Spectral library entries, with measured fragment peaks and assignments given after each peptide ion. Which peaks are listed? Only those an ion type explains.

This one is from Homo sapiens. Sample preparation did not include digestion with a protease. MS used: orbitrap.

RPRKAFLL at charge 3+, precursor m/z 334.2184
<pre>
120.081[5.5] F immonium
132.102[9.8] y1
538.360[1.9] b4
581.399[3.2] a5
592.370[1.1] b5-NH3
609.396[4.5] b5
728.467[50.3] a6
739.436[1.7] b6-NH3
756.464[14.8] b6
841.554[100.0] a7
852.524[1.2] b7-NH3
869.548[7.0] b7
</pre>
Conf.: 0.99

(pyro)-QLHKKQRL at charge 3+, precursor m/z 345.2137
<pre>
132.102[6.7] y1
288.204[9.6] y2
334.188[11.4] a3
362.183[14.3] b3
399.236[11.1] y3-NH3
416.263[36.6] y3
490.278[5.8] b4
527.333[12.8] y4-NH3
544.358[51.4] y4
618.374[6.6] b5
655.427[22.6] y5-NH3
672.453[42.6] y5
792.488[20.3] y6-NH3
809.513[84.5] y6
1033.626[100.0] p
</pre>
Conf.: 0.99

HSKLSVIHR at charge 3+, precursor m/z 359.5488
<pre>
175.120[100.0] y1
213.135[11.4] y3²⁺
225.099[32.1] b2
295.153[13.2] y2-NH3
312.179[62.6] y2
335.184[8.4] b3-H2O
353.195[9.9] b3
425.263[77.9] y3
448.268[20.5] b4-H2O
524.332[25.3] y4
535.302[14.8] b5-H2O
611.365[45.8] y5
724.449[24.2] y6
</pre>
Conf.: 0.99